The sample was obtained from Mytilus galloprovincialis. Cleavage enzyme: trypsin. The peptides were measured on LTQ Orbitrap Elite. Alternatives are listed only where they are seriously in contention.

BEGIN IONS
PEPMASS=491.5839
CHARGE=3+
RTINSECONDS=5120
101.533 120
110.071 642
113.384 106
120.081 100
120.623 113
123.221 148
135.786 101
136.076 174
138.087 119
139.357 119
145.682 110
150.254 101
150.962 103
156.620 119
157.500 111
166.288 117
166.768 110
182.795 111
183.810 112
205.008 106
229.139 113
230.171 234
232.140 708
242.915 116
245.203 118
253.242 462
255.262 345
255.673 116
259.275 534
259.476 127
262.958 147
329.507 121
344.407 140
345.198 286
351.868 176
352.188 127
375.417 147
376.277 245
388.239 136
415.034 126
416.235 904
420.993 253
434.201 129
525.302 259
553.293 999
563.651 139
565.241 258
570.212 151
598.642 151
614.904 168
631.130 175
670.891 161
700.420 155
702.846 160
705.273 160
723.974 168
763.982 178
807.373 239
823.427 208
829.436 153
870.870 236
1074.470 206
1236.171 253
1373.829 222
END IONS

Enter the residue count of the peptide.
Number of residues: 11.

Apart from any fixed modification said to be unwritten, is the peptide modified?
Yes. On the peptide: a TMT 6/10/11-plex tag on the N-terminus.

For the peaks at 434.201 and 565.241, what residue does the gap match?
The spacing comes out at 131.040. That corresponds to methionine (M), residue mass 131.040.

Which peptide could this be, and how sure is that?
{"[TMT6plex]-DAHLELMSDGR": "99%"}

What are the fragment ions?
232.140 y2 | 434.201 y4 | 565.241 y5 | 807.373 y7 | 345.198 b1 | 416.235 b2 | 553.293 b3 | 388.239 a2 | 525.302 a3 | 110.071 H immonium | 230.171 cleaved tag

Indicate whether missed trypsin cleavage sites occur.
Count: 0.

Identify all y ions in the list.
y2, y4, y5 and y7.

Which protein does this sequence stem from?
aralkylamine N-acetyltransferase (MGAL_10B090245, A0A8B6CE05), residues 26 to 36.

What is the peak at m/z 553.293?
That peak, m/z 553.293, is b3: the first 3 residues (DAH), charge 1+.